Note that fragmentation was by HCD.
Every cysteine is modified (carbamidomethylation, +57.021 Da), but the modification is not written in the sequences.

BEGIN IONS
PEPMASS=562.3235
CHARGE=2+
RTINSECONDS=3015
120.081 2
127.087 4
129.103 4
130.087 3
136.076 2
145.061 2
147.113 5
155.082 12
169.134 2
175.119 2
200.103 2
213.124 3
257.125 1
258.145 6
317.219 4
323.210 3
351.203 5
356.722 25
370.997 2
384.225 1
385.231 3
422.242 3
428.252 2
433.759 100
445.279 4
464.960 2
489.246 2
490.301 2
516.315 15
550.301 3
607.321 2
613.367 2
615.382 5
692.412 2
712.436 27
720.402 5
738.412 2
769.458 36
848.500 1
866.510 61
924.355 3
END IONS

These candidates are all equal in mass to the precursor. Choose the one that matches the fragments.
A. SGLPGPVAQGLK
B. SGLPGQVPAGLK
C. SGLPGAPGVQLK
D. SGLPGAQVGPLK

A. Looking at matched b and y ions, we get 14 for A, 11 for B, 10 for C and 10 for D.

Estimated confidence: 90%
Matched peaks: 147.113 [y1], 317.219 [y3], 445.279 [y4], 516.315 [y5], 615.382 [y6], 712.436 [y7], 356.722 [y7^2], 769.458 [y8], 385.231 [y8^2], 866.510 [y9], 433.759 [y9^2], 490.301 [y10^2], 145.061 [b2], 258.145 [b3], 129.103 [y1-18], 130.087 [y1-17], 428.252 [y4-17], 127.087 [internal-PG-28], 155.082 [internal-PG], 200.103 [internal-AQ], 257.125 [internal-AQG], 351.203 [internal-PGPV], 422.242 [internal-PGPVA], 550.301 [internal-PGPVAQ]